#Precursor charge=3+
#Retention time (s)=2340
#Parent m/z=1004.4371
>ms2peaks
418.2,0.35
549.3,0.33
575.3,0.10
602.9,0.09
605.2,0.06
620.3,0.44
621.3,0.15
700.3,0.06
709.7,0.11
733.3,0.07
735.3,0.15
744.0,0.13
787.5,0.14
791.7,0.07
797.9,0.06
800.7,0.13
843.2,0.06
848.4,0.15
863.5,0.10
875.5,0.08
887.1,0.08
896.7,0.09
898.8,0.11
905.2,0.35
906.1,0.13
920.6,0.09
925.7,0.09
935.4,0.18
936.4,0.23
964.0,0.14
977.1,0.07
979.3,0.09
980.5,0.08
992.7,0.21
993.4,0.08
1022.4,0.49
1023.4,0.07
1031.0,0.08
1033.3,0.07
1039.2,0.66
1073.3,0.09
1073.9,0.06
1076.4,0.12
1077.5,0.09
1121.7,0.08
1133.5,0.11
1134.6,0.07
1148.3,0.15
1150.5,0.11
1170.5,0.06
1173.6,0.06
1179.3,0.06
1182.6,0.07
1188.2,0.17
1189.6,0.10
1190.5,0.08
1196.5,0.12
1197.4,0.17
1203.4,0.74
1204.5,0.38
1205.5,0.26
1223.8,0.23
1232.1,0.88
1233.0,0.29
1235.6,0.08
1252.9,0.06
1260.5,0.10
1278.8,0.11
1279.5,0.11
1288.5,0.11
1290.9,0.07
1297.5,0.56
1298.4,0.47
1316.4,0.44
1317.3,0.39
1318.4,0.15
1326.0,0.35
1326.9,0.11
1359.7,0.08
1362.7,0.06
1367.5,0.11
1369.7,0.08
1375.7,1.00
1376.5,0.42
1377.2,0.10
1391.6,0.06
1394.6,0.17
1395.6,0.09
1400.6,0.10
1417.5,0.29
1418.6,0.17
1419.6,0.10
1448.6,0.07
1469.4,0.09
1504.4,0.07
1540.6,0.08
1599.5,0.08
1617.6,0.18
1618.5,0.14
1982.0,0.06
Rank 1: YGFDC(cam)ETC(cam)AVLTSIDEQSSDIAMGVDK, probability 0.99
Modifications: carbamidomethylation on C5 and carbamidomethylation on C8 | Elemental formula: C125H195N31O49S3 | Error: +0.4 ppm | Matched intensity: 58% | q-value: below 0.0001 | Residues the ladder does not order: Y1-C8, A9-V10, D26-K27
Ions assigned:
ion	m/z
y4	418.2
y5	549.3
y6	620.3
y7	733.3
y8	848.4
y9	935.4
y10	1022.4
y11	1150.5
y12	1279.5
y13	1394.6
y15(2+)	797.9
y17(2+)	905.2
b8	1033.3
b10	1203.4
b11	1316.4
b12	1417.5
b13	1504.4
b14	1617.6
b18(2+)	1039.2
b21(2+)	1196.5
b22(2+)	1232.1
b23(2+)	1297.5
b24(2+)	1326.0
b25(2+)	1375.7
y11-17	1133.5
b13-18(2+)	744.0
a9	1076.4
b23-18(2+) or a11	1288.5
y6 iso1	621.3
y10 iso1	1023.4
y11-17 iso1	1134.6
b10 iso1	1204.5
b11 iso1	1317.3
y13 iso1	1395.6
b12 iso1	1418.6
b14 iso1	1618.5

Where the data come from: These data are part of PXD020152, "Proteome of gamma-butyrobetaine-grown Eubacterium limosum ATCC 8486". The sample was prepared from Eubacterium limosum. Recorded for this sample: strain: ATCC 8486; genome: CP019962.1; material: cells; treatment: gamma-butyrobetaine as growth substrate; dose: 50 mM; medium: defined anaerobic low salt medium. Enzymatic digestion was performed using trypsin. Which instrument? Orbitrap Fusion. The fragment scans are low resolution (about ±0.5 m/z).